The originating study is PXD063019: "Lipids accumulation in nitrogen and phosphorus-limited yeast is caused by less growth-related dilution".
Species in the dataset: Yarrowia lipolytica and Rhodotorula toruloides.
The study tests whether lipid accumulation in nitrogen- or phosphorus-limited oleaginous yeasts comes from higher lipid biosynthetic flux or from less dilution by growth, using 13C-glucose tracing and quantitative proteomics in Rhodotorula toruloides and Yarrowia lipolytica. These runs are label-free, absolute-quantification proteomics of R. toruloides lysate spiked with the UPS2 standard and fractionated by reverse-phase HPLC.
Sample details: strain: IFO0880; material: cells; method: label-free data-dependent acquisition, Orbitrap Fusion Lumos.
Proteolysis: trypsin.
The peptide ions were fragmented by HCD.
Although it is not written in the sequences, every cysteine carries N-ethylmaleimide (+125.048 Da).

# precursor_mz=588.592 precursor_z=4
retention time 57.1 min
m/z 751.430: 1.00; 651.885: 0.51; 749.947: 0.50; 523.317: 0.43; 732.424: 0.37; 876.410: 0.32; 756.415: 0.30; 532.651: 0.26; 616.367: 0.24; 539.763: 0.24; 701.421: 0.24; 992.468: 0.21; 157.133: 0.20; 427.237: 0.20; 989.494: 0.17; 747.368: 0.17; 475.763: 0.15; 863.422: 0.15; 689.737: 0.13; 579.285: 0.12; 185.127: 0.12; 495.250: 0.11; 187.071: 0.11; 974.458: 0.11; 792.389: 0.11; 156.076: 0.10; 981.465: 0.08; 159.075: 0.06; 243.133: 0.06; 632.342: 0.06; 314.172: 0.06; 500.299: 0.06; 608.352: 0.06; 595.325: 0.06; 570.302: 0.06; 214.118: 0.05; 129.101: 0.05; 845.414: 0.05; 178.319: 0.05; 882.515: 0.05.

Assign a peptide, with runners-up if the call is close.
VGGAFRPAPPVASVPLARPPPAAR, very high, 99%

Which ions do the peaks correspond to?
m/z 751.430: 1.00 y23(3+); 651.885: 0.51 y13(2+); 749.947: 0.50 y15(2+); 523.317: 0.43 y10(2+); 732.424: 0.37 y22(3+); 876.410: 0.32 ?; 756.415: 0.30 b8; 532.651: 0.26 y16(3+); 616.367: 0.24 y12(2+); 539.763: 0.24 ?; 701.421: 0.24 y14(2+); 992.468: 0.21 ?; 157.133: 0.20 internal-LA-CO; 427.237: 0.20 b9(2+); 989.494: 0.17 ?; 747.368: 0.17 ?; 475.763: 0.15 b10(2+); 863.422: 0.15 ?; 689.737: 0.13 y20(3+); 579.285: 0.12 ?; 185.127: 0.12 internal-LA; 495.250: 0.11 ?; 187.071: 0.11 ?; 974.458: 0.11 ?; 792.389: 0.11 ?; 156.076: 0.10 ?; 981.465: 0.08 ?; 159.075: 0.06 internal-AS; 243.133: 0.06 ?; 632.342: 0.06 ?; 314.172: 0.06 ?; 500.299: 0.06 y15(3+); 608.352: 0.06 y6; 595.325: 0.06 b13-H2O(2+); 570.302: 0.06 ?; 214.118: 0.05 b3; 129.101: 0.05 a2; 845.414: 0.05 ?; 178.319: 0.05 ?; 882.515: 0.05 y18(2+).